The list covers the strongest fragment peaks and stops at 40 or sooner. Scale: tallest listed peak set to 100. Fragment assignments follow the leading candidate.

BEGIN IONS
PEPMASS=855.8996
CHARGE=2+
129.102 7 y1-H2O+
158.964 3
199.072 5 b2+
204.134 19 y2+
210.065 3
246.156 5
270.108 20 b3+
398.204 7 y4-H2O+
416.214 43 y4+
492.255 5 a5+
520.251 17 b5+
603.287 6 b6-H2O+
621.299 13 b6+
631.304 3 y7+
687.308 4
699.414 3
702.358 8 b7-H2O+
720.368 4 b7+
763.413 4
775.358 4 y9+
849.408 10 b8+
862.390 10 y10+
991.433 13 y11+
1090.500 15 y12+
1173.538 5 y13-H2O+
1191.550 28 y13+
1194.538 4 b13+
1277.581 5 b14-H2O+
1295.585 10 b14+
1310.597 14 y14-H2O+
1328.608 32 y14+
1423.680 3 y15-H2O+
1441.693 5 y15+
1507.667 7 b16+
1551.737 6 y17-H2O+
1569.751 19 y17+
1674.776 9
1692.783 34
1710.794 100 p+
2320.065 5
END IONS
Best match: (+26)-DGALHTVESGSGGTPDGK, 80%; else other, 20%
Observed mass: 1709.785 Da

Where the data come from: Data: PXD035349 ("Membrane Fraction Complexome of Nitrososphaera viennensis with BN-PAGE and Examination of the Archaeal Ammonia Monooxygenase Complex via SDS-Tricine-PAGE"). Sample organism: Nitrososphaera viennensis EN76. Conditions of this sample: strain: EN76; material: membrane fraction; medium: freshwater medium with ammonium chloride and pyruvate; setting: continuous bioreactor culture; extract: n-dodecyl-beta-D-maltoside solubilised membrane proteins, gel bands. Peptides were generated by digestion with trypsin. The spectra were recorded on Q Exactive HF. Multiply charged fragments may be listed at their singly charged m/z, since the data were charge-deconvoluted.